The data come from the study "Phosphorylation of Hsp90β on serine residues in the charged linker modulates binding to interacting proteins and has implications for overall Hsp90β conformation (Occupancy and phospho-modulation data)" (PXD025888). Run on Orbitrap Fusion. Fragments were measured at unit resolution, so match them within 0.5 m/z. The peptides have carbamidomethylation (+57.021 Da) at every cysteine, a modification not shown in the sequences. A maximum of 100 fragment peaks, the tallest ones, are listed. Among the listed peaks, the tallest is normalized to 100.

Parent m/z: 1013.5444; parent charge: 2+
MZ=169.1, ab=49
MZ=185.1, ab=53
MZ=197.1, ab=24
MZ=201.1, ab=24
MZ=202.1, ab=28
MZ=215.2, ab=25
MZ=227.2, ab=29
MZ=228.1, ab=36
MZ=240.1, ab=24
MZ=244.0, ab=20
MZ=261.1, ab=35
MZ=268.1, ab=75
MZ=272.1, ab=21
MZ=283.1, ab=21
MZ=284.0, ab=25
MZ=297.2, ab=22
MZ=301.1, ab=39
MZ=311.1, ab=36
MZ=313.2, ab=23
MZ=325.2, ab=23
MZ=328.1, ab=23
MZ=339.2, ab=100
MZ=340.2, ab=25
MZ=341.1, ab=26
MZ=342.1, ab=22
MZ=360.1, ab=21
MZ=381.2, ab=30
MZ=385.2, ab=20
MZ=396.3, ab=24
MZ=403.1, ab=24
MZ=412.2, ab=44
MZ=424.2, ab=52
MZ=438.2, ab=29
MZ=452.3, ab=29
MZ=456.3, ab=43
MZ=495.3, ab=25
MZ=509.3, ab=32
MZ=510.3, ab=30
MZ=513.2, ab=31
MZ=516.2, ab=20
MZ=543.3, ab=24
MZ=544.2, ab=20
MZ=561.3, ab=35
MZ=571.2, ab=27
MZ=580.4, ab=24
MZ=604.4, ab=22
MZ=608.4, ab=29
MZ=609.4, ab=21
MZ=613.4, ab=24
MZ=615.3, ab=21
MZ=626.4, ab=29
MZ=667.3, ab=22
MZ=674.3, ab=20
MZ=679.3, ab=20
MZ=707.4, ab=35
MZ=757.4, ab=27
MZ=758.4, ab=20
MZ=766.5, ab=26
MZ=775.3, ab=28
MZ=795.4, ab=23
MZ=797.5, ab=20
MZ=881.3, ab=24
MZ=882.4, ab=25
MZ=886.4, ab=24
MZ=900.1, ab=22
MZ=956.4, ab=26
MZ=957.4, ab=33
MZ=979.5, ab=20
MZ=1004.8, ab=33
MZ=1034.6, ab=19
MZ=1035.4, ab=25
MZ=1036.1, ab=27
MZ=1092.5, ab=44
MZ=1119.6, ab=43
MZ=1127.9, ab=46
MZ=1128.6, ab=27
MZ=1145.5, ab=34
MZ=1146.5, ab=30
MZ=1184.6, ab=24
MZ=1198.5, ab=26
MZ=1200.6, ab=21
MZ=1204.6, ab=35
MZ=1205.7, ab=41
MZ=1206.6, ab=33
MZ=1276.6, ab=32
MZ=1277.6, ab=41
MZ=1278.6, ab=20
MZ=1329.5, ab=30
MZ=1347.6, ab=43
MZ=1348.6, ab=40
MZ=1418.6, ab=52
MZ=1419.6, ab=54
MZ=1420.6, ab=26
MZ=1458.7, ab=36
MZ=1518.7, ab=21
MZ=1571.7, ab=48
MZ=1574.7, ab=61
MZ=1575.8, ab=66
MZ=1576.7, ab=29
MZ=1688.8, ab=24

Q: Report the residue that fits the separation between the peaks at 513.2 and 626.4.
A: Subtraction gives 113.2, which matches the residue mass of leucine or isoleucine (L/I) (113.1).

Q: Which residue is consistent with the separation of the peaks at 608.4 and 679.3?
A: Gap 70.9: alanine (A), residue mass 71.0.

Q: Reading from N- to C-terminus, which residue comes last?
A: Lysine, i.e. K.

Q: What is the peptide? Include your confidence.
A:
1) APVAIGVAAMSTAEMLTSGLK[+8.0142] | 99%

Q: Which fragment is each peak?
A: 325.2 y3; 412.2 y4; 513.2 y5; 626.4 y6; 757.4 y7; 886.4 y8; 957.4 y9; 1145.5 y11; 1276.6 y12; 1347.6 y13; 674.3 y13++; 1418.6 y14; 1574.7 y16; 169.1 b2; 339.2 b4; 452.3 b5; 509.3 b6; 608.4 b7; 679.3 b8; 881.3 b10; 495.3 y5-H2O; 240.1 a3; 311.1 a4; 424.2 a5; 580.4 a7; 268.1 b3 or y2; 1004.8 precursor-H2O++; 1146.5 y11 isotope; 1348.6 y13 isotope; 1419.6 y14 isotope; 1575.8 y16 isotope

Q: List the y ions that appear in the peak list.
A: y3, y4, y5, y6, y7, y8, y9, y11, y12, y13, y14 and y16.

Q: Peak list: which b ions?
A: b2, b4, b5, b6, b7, b8 and b10.

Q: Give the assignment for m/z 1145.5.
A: m/z: 1145.5 | Ion: y11 | Description: the last 11 residues (STAEMLTSGLK), charge 1+